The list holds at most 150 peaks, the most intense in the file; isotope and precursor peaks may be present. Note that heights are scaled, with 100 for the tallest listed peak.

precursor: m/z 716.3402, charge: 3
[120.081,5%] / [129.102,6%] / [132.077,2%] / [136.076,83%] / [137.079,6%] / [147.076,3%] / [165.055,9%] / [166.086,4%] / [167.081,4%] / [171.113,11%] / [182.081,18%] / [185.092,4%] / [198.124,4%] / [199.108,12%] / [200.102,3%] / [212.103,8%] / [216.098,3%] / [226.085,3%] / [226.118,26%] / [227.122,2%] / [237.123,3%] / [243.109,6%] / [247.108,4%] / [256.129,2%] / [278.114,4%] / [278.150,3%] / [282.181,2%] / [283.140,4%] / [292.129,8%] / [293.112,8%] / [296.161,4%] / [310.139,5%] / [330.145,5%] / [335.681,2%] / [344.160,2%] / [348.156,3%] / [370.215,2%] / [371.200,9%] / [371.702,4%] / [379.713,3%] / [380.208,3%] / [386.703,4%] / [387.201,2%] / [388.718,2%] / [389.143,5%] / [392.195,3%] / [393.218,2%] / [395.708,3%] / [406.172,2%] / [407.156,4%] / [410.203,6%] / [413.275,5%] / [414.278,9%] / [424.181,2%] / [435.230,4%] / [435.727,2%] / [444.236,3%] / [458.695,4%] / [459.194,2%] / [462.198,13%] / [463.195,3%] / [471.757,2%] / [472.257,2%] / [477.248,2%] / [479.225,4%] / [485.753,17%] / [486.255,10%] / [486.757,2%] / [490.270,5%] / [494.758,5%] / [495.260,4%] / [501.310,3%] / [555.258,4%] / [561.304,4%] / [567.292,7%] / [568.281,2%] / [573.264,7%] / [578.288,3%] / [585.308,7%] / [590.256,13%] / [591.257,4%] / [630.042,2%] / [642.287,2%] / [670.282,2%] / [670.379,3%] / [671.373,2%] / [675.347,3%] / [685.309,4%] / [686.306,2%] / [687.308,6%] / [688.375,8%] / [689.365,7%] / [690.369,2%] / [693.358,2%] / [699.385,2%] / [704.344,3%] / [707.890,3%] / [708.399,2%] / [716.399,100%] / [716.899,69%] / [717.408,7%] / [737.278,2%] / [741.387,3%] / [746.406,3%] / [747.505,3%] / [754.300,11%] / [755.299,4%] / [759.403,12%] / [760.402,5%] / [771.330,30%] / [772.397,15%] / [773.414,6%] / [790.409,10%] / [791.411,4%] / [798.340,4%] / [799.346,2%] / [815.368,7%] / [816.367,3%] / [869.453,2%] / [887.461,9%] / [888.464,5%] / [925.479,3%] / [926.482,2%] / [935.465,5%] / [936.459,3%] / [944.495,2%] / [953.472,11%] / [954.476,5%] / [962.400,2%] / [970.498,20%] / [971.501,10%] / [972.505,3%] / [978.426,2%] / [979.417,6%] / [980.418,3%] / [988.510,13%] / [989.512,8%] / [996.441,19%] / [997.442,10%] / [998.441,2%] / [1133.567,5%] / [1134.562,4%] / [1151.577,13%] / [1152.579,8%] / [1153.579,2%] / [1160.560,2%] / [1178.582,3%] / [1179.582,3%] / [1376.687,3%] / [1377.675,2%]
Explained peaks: 182.081 y1 +Y | 310.139 y2 +Q | 424.181 y3 +N | 771.330 y6 +PSY | 996.441 y8 +PQ | 199.108 b2 +TP | 296.161 b3 +P | 490.270 b5 +PP | 759.403 b8 +PTA | 887.461 b9 +Q | 988.510 b10 +T | 1151.577 b11 +Y | 1376.687 b13 +PQ | 292.129 y2-18 | 293.112 y2-17 | 406.172 y3-18 | 407.156 y3-17 | 754.300 y6-17 | 978.426 y8-18 | 979.417 y8-17 | 278.150 b3-18 | 472.257 b5-18 | 741.387 b8-18 | 869.453 b9-18 | 970.498 b10-18 | 1133.567 b11-18 | 171.113 a2 | 167.081 int(PS-18) | 185.092 int(PS) | 198.124 int(PQ-28) | 200.102 int(AQ) | 226.118 int(PQ) | 243.109 int(NQ) | 278.114 int(YN) | 330.145 int(PSY-18) | 348.156 int(PSY) | 410.203 int(PQPS) | 462.198 int(PSYN) | 495.260 int(PPTAQ) | 561.304 int(PPPPTA) | 573.264 int(PQPSY) | 590.256 int(PSYNQ) | 687.308 int(PQPSYN) | 136.076 imm. Y | 137.079 imm. Y M+1 | 227.122 int(PQ) M+1 | 591.257 int(PSYNQ) M+1 | 755.299 y6-17 M+1 | 760.402 b8 M+1 | 888.464 b9 M+1 | 971.501 b10-18 M+1 | 972.505 b10-18 M+2 | 980.418 y8-17 M+1 | 989.512 b10 M+1 | 997.442 y8 M+1 | 998.441 y8 M+2 | 1134.562 b11-18 M+1 | 1152.579 b11 M+1 | 1153.579 b11 M+2
Leading candidate: TPPPPPTAQTYPQPSYNQY
How sure: 99%
Runners-up: none
Formula: C99H139N23O31
Calculated mass: 2146.0007 Da
Precursor mass error: -0.9 ppm
Explained intensity: 49%
Cleavages seen: 11 of 18
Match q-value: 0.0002
Protein: Heterogeneous nuclear ribonucleoprotein U-like protein 1 (HNRNPUL1, Q9BUJ2)
Protein positions: 798-816
Observed mass: 2145.999 Da
Order not shown by the fragments: T1-P2, P6-A8, P12-Q13, P14-Y16

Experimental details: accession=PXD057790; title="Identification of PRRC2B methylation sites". Source species: Homo sapiens. The sample: strain: HEK 293T; extract: chymotrypsin digest. The enzyme used for digestion was chymotrypsin. Mass spectrometer: Q Exactive. Fragmentation method: HCD.